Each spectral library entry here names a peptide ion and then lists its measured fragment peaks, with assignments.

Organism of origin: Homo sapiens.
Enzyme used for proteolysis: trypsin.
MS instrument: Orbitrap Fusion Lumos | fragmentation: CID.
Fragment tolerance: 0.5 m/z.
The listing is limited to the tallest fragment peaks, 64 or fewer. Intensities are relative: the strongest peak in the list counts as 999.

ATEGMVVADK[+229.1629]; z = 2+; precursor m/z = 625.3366
[345.18,84] / [370.04,69] / [376.26,308] y1 / [377.16,87] y1 M+1
[392.85,79] / [446.29,76] y6(2+) / [449.61,72] / [460.11,330]
[472.06,109] b5-H2O / [490.26,102] b5 / [491.26,576] y2 / [505.24,100]
[532.15,89] / [539.29,166] y8(2+) / [547.39,109] / [552.20,78]
[560.29,72] / [561.36,149] / [562.34,999] y3 / [563.36,112] y3 M+1
[569.58,117] / [570.36,128] / [571.19,306] b6-H2O / [571.94,177]
[572.97,291] / [574.82,98] / [577.37,82] / [579.16,189]
[589.27,597] b6 / [590.29,88] b6 M+1 / [592.40,94] / [594.15,101]
[600.65,187] / [604.36,206] / [605.28,82] / [606.22,69]
[607.23,288] / [608.07,235] / [613.58,193] / [616.43,469] precursor-H2O(2+)
[617.21,67] / [646.28,67] / [660.38,160] / [661.33,832] y4
[662.31,98] y4 M+1 / [670.25,256] b7-H2O / [688.22,395] b7 / [689.39,95] b7 M+1
[697.04,67] / [741.35,178] b8-H2O / [745.52,133] / [752.50,70]
[759.35,297] b8 / [760.38,394] y5 / [761.42,69] y5 M+1 / [790.43,294]
[874.35,217] b9 / [905.44,84] / [942.36,103] / [948.76,73]
[1055.47,72] / [1093.56,66] / [1094.65,132] / [1095.57,90]
ID confidence: 99%